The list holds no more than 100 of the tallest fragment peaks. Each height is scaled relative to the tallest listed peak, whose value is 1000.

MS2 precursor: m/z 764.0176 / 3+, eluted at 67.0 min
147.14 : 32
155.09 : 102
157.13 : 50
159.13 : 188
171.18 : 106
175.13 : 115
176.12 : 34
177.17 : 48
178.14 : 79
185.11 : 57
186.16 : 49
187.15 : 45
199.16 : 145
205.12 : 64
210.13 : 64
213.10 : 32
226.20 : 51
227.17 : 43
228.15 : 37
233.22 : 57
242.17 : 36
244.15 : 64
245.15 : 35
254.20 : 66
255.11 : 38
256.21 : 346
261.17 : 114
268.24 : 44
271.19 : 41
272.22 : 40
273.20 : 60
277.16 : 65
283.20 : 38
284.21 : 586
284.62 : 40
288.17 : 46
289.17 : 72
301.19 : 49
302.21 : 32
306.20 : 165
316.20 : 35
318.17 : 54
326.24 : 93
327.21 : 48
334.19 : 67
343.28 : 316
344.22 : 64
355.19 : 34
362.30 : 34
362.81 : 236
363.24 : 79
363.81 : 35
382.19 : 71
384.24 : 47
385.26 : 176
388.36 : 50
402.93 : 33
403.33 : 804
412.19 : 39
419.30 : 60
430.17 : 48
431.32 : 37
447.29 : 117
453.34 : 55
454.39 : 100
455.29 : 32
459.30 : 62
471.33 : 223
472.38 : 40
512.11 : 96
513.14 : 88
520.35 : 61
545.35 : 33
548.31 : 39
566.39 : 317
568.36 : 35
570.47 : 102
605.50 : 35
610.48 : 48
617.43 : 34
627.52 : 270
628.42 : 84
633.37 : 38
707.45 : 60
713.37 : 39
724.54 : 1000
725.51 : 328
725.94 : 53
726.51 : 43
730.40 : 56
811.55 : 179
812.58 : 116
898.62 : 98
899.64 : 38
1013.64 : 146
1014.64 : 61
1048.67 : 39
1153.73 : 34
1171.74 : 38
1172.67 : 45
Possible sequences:
1. IGFEWNEDGAGTN[Deamidated]SSPGVQPAR, very likely
Mods: deamidation on N13; Molecular formula: C98H144N28O36; Share of listed intensity explained: 42%; Measured neutral mass: 2289.031 Da
Annotated peaks: 175.13 y1, 343.28 y3, 471.33 y4, 570.47 y5, 627.52 y6, 724.54 y7, 362.81 y7^2+, 811.55 y8, 898.62 y9, 1013.64 y10, 1171.74 y12, 171.18 b2, 447.29 b4, 633.37 b5, 1048.67 b9, 326.24 y3-NH3, 453.34 y4-H2O, 454.39 y4-NH3, 730.40 b6-NH3, 159.13 imm(W), 455.29 y4-NH3 isotope, 472.38 y4 isotope, 628.42 y6 isotope, 725.51 y7 isotope, 812.58 y8 isotope, 899.64 y9 isotope, 1014.64 y10 isotope

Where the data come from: Enzymatic digestion was performed using trypsin. MS/MS fragmentation: HCD. MS2 resolution: low (0.5 m/z tolerance).